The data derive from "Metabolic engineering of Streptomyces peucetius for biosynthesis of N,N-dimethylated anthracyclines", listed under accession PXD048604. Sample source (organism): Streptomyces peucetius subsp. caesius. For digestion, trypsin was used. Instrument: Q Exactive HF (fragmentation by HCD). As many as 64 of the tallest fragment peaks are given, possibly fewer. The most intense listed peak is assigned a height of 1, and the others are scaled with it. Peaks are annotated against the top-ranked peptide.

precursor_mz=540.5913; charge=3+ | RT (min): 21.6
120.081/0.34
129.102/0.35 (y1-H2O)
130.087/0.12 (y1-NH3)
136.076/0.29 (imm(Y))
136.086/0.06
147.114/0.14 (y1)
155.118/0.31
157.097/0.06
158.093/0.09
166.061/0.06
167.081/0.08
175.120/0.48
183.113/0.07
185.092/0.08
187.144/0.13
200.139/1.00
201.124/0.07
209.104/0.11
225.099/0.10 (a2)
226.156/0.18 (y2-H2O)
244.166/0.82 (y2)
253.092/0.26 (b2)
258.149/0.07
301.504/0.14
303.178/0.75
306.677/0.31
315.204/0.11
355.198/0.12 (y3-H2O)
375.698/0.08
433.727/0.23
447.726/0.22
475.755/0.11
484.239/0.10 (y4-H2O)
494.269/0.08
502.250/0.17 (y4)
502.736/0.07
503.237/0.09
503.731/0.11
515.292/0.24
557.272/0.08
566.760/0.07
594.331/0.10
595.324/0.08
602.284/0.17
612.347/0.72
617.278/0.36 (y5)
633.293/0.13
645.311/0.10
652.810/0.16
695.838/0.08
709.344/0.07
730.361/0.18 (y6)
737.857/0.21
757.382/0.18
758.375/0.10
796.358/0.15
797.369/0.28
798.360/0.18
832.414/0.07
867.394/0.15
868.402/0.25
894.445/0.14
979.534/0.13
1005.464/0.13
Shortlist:
1. DHKYGSTTIDEEPK (0.90)
PTMs: none; Cleavages seen: 6 of 13; Observed mass: 1618.752 Da; Peptide ends: one end was not made by the enzyme